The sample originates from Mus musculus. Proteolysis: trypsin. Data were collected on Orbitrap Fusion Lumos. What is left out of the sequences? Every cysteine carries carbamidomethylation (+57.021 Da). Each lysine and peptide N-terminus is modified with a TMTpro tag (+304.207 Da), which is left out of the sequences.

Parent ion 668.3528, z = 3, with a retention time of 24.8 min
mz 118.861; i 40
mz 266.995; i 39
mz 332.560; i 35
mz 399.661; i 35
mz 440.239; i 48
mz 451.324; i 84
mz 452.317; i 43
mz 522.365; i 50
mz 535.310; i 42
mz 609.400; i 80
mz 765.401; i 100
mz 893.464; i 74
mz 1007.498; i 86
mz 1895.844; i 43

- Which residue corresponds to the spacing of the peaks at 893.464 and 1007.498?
  A difference of 114.034 is observed; it matches asparagine (N), residue mass 114.043.

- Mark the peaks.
  451.324 y1
522.365 y2
609.400 y3
535.310 b2
765.401 b4
893.464 b6
1007.498 b7

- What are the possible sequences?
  {"TETEAGNMGAGASAK": 0.99}

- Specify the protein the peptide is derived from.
  Inositol-tetrakisphosphate 1-kinase (Itpk1, Q8BYN3), residues 374 to 388.